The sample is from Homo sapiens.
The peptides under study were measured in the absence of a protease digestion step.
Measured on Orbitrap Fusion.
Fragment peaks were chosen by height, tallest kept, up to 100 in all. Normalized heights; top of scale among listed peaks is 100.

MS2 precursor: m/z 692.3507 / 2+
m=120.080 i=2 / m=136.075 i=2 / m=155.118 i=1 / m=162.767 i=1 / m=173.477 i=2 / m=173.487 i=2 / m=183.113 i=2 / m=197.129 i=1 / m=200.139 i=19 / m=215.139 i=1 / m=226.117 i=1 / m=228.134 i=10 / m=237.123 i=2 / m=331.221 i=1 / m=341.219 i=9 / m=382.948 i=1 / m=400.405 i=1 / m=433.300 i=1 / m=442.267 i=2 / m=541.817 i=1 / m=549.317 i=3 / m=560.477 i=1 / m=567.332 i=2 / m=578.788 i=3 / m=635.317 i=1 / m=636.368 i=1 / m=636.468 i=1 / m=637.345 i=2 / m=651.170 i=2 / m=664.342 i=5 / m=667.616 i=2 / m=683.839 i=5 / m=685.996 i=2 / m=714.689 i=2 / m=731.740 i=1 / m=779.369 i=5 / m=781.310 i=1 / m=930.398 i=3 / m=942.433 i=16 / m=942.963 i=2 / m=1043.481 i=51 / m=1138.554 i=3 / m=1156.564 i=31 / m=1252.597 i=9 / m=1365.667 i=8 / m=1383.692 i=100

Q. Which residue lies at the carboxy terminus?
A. Leucine or isoleucine, i.e. L/I.

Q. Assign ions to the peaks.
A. 549.317 is y4, 664.342 is y5 +D, 779.369 is y6 +D, 942.433 is y7 +Y, 1043.481 is y8 +T, 1156.564 is y9 +I, 578.788 is y9(2+), 228.134 is b2 +NL, 341.219 is b3 +I, 442.267 is b4 +T, 1138.554 is b9, 1252.597 is b10 +N, 200.139 is a2, 683.839 is prec-NH3(2+), 1383.692 is prec, 197.129 is int IT-H2O, 215.139 is int IT, 120.080 is imm. F, 136.075 is imm. Y

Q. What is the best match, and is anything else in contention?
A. NLITYDDRFNL [0.99]

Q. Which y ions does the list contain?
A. y4, y5, y6, y7, y8 and y9.

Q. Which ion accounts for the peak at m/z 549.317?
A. The peak at m/z 549.317 belongs to y4, i.e. the last 4 residues (RFNL), charge 1+.

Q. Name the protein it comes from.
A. Probable ATP-dependent RNA helicase DDX6 (DDX6, P26196), residues 436 to 446.

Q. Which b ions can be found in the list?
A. b2, b3, b4, b9 and b10.